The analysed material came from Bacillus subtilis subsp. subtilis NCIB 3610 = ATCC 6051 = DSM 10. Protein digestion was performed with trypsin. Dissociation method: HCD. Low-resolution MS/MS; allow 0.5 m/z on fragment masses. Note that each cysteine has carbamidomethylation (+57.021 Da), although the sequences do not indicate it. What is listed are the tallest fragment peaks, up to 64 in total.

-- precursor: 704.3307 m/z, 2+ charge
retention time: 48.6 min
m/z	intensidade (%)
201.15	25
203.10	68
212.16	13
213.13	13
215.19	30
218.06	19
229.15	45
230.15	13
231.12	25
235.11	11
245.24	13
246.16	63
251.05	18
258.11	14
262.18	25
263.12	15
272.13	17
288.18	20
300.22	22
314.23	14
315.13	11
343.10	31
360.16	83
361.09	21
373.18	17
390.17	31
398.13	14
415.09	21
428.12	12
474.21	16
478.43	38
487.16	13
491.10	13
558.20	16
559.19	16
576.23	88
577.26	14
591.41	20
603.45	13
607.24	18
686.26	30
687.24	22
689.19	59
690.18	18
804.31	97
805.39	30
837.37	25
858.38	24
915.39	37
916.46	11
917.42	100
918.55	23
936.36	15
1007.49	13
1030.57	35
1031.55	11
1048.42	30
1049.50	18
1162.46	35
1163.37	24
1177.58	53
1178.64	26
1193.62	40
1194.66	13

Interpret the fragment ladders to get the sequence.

With m/z 704.3307 and charge 2+, the precursor has a neutral mass of 1406.647 Da.

y ions in order from the C-terminus, measured from water plus a proton (19.018):
y2 262.18: +243.16 = a gap that fits D + K/Q, or E + N, or G + W, or R + S (order open)
y3 390.17: +127.99 = K/Q
y4 576.23: +186.06 = W
y5 689.19: +112.96 = L/I
y6 804.31: +115.12 = D
y7 917.42: +113.11 = L/I
y8 1048.42: +131.00 = M
y9 1162.46: +114.04 = N
From the last y ion to the intact peptide (MH+): 245.19 = a gap that fits M + N (order open)

b ions, from the N-terminus, starting at a proton (1.007):
b2 246.16: +245.15 = a gap that fits M + N (order open)
b3 360.16: +114.00 = N
b4 491.10: +130.94 = M

Partial sequence: <gap 245.15>NMLDLW(K/Q)<gap 243.16>. Each L may be isoleucine.

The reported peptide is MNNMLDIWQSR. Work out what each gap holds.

- MN: calculated 245.083, observed 245.15
- SR: calculated 243.133, observed 243.16
Calculated mass 1406.643 Da; observed 1406.647 Da.

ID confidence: very high, 99%
Peak labels: 917.42 -> y(7) | 804.31 -> y(6) | 576.23 -> y(4) | 360.16 -> b(3) | 246.16 -> b(2) | 689.19 -> y(5) | 1162.46 -> y(9) | 343.10 -> b(3)-NH3 | 390.17 -> y(3) | 1048.42 -> y(8) | 805.39 -> y(6) M+1 | 262.18 -> y(2) | 1163.37 -> y(9) M+1 | 918.55 -> y(7) M+1 | 361.09 -> b(3) M+1 | 218.06 -> a(2) | 690.18 -> y(5) M+1 | 1049.50 -> y(8) M+1 | 373.18 -> y(3)-NH3 | 559.19 -> y(4)-NH3 | 558.20 -> y(4)-H2O | 577.26 -> y(4) M+1 | 491.10 -> b(4)